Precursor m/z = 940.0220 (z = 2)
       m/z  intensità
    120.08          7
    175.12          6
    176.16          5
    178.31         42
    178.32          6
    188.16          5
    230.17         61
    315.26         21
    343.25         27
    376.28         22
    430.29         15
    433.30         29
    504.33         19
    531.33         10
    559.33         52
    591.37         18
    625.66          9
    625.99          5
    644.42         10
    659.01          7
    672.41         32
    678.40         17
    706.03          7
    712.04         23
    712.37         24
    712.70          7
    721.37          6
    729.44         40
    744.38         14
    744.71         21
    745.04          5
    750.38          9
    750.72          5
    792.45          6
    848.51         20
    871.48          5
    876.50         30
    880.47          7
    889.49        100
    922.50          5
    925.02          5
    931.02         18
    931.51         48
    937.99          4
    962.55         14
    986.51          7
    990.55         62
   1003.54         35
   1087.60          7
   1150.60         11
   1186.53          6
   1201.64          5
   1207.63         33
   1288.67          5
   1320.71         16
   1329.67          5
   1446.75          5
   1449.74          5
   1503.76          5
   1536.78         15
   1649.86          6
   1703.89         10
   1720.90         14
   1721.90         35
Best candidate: [TMT6plex]-LSELGFNPNSSAGK[TMT6plex] [0.99]
PTMs: a TMT 6/10/11-plex tag on the N-terminus and a TMT 6/10/11-plex tag on K14
Formula: C77[13C]8H137N19[15N]2O26
Mass error: +2.2 ppm
Intensity explained: 73%
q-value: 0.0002
Measured neutral mass: 1878.029 Da
Order not shown by the fragments: none
Fragment ions: {"120.08": "imm(F)", "230.17": "tag ion", "315.26": "a1", "343.25": "b1", "376.28": "y1", "430.29": "b2", "433.30": "y2", "504.33": "y3", "531.33": "a3", "559.33": "b3", "591.37": "y4", "644.42": "a4", "672.41": "b4", "678.40": "y5", "729.44": "b5", "792.45": "y6", "848.51": "a6", "871.48": "y7-H2O", "876.50": "b6", "889.49": "y7", "931.02": "prec-H2O++", "931.51": "prec-NH3++", "962.55": "a7", "986.51": "y8-NH3", "990.55": "b7", "1003.54": "y8", "1087.60": "b8", "1150.60": "y9", "1201.64": "b9", "1207.63": "y10", "1288.67": "b10", "1320.71": "y11", "1446.75": "b12", "1449.74": "y12", "1503.76": "b13", "1536.78": "y13"}

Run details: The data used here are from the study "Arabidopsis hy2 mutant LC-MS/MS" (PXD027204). The sample under study is from Arabidopsis thaliana. Experimental condition: strain: Col-4; material: seedlings; genotype: wild type; medium: half-strength Murashige and Skoog, 1% sucrose, agar; fraction: 5. Peptides were generated by digestion with trypsin. Mass spectrometer Orbitrap Fusion Lumos, fragmentation HCD.